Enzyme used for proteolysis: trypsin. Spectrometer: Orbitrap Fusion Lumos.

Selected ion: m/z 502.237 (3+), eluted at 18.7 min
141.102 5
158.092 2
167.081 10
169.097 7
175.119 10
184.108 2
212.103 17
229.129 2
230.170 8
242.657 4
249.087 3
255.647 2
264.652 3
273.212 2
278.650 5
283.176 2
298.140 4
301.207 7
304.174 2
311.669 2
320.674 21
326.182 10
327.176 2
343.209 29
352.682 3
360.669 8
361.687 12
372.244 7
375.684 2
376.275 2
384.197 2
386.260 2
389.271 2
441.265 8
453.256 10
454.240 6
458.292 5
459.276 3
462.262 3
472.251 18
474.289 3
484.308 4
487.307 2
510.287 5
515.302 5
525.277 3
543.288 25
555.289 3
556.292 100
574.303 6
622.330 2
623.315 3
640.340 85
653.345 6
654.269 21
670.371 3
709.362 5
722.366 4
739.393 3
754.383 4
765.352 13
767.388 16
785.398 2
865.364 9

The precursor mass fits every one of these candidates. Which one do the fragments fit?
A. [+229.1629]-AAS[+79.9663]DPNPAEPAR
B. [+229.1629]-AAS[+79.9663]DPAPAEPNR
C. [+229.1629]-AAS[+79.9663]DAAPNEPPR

A - [+229.1629]-AAS[+79.9663]DPNPAEPAR. For the b and y ions, the match counts are 11 for A, 5 for B and 5 for C.

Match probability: 99%
Interpreted peaks:
| m/z | ion |
|---|---|
| 141.102 | internal PA-28 |
| 158.092 | y(1)-17 |
| 169.097 | internal PA |
| 175.119 | y(1) |
| 184.108 | internal PN-28 |
| 212.103 | internal PN |
| 229.129 | y(2)-17 |
| 230.170 | intact tag |
| 273.212 | a(1) |
| 298.140 | internal PAE |
| 301.207 | b(1) |
| 311.669 | y(6)-18(2+) |
| 320.674 | y(6)(2+) |
| 326.182 | y(3)-17 |
| 343.209 | y(3) |
| 372.244 | b(2) |
| 441.265 | b(3)-98 |
| 454.240 | y(4)-18 |
| 472.251 | y(4) |
| 525.277 | y(5)-18 |
| 543.288 | y(5) |
| 556.292 | b(4)-98 |
| 622.330 | y(6)-18 |
| 623.315 | y(6)-17 |
| 640.340 | y(6) |
| 653.345 | b(5)-98 |
| 654.269 | b(4) |
| 754.383 | y(7) |
| 767.388 | b(6)-98 |
| 865.364 | b(6) |